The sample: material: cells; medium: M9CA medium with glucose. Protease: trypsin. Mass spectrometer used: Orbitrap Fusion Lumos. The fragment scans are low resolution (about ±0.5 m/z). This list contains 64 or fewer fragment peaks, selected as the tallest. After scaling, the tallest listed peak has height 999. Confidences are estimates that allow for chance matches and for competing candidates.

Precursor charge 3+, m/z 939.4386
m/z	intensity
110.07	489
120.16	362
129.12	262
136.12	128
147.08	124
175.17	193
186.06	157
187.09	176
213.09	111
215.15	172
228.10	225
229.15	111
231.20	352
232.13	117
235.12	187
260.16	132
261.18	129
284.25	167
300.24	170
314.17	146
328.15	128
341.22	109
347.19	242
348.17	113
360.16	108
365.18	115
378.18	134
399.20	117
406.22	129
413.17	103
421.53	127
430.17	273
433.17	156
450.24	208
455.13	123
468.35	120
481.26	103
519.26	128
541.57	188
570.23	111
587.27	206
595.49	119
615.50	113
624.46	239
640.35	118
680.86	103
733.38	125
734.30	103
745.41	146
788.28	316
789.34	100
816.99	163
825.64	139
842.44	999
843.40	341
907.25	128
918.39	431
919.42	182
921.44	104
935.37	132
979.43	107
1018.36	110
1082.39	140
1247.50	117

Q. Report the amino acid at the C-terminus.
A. Arginine, symbol R.

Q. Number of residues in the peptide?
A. It has 25 residues.

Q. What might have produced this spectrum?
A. RGTDNEDFM(ox)FLNLGPNHPSAHGAFR (near certain)

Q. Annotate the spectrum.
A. y8 at 842.44 | imm. H at 110.07 | b8-17 at 918.39 | imm. F at 120.16 | y8 isotope at 843.40 | b7 at 788.28 | b4 at 430.17 | a1 at 129.12 | y12^2 at 624.46 | y4 at 450.24 | y5 at 587.27 | y1 at 175.17 | a2 at 186.06 | y4-17 at 433.17 | y7 at 745.41 | b9 at 1082.39 | b8 at 935.37 | b8^2 at 468.35 | y6-18 at 640.35 | y12 at 1247.50 | b10^2 or y12-18^2 at 615.50 | y5-17 at 570.23 | y9 at 979.43 | b4-17 at 413.17 | y13^2 at 680.86 | b7 isotope at 789.34